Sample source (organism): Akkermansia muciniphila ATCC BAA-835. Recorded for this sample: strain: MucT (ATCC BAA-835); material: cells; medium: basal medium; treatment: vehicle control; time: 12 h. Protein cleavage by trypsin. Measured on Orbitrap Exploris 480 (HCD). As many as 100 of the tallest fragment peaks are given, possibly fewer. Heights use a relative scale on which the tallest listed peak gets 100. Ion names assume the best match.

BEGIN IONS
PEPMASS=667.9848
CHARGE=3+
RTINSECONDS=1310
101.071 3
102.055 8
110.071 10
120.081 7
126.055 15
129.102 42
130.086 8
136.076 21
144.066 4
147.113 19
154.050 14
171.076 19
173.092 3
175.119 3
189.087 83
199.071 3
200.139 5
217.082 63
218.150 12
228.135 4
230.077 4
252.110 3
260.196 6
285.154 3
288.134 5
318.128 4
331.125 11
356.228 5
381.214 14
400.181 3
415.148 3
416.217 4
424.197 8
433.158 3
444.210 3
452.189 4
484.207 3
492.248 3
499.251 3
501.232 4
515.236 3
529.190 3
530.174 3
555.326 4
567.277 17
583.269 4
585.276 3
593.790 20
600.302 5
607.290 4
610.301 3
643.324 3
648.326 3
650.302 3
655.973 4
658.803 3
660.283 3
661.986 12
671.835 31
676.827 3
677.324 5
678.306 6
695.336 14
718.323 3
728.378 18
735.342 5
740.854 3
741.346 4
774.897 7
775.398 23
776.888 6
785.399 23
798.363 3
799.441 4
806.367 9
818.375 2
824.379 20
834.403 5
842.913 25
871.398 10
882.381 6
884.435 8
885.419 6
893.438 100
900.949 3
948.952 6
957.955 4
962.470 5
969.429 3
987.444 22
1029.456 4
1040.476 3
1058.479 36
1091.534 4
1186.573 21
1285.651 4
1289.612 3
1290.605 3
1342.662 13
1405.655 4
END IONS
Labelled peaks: {"147.11": "y1", "218.15": "y2", "381.21": "y3", "567.28": "y5", "695.34": "y6", "824.38": "y7", "987.44": "y8", "1058.48": "y9", "1186.57": "y10", "593.79": "y10 2+", "1285.65": "y11", "643.32": "y11 2+", "1342.66": "y12", "671.84": "y12 2+", "728.38": "y13 2+", "785.40": "y14 2+", "842.91": "y15 2+", "893.44": "y16 2+", "957.96": "y17 2+", "217.08": "b2", "318.13": "b3", "433.16": "b4", "660.28": "b6", "129.10": "y1-H2O", "130.09": "y1-NH3", "200.14": "y2-H2O", "492.25": "y4-H2O", "677.32": "y6-H2O", "678.31": "y6-NH3", "806.37": "y7-H2O", "969.43": "y8-H2O", "1040.48": "y9-H2O", "585.28": "y10-NH3 2+", "776.89": "y14-NH3 2+", "834.40": "y15-NH3 2+", "884.44": "y16-H2O 2+", "948.95": "y17-H2O 2+", "199.07": "b2-H2O", "415.15": "b4-H2O", "529.19": "b5-H2O", "530.17": "b5-NH3", "798.36": "b8-H2O", "499.25": "b10-H2O 2+", "1289.61": "b12-H2O", "189.09": "a2", "661.99": "precursor-H2O 3+", "228.14": "int. NL", "230.08": "int. DN", "285.15": "int. NLG", "331.13": "int. TDN", "356.23": "int. GVKA", "400.18": "int. DNLG", "444.21": "int. TDNL", "101.07": "imm. Q", "102.06": "imm. E", "136.08": "imm. Y", "1290.61": "b12-H2O M+1"}
Plausible peptides:
1. SETDNLGVKAYEQGEYAK 99%
Modifications: none
Molecular formula: C86H132N22O33
Error: -0.1 ppm
Source protein: TPR repeat-containing protein (Amuc_1776, B2UMN8)
Precursor neutral mass: 2000.933 Da
Cleavage: one end was not made by the enzyme
Order taken from the database: G14-E15